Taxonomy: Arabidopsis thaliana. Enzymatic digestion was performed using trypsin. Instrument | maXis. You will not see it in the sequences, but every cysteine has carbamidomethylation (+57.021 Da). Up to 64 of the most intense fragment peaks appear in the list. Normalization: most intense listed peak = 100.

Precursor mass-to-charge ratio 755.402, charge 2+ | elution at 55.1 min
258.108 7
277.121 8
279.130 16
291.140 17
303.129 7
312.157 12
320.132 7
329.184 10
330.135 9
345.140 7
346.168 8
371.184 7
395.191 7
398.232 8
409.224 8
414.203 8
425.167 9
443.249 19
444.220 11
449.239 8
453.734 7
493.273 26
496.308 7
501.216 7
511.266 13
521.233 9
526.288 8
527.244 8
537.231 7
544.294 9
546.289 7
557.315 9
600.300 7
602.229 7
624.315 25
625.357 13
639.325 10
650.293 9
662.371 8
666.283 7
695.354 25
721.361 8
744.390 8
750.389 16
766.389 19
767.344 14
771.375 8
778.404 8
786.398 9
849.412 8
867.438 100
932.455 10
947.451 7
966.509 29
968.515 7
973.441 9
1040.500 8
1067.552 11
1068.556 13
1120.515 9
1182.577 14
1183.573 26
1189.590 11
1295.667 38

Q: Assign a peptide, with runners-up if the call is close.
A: TLLDTVTAAMFQAK
ID confidence: 99%

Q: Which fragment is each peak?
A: {"493.273": "y4", "624.315": "y5 +M", "695.354": "y6 +A", "766.389": "y7 +A", "867.438": "y8 +T", "966.509": "y9 +V", "1067.552": "y10 +T", "1182.577": "y11 +D", "1295.667": "y12 +L", "443.249": "b4", "544.294": "b5 +T", "329.184": "y3-NH3", "639.325": "y12-H2O++", "526.288": "b5-H2O", "625.357": "b6-H2O", "1068.556": "y10 M+1"}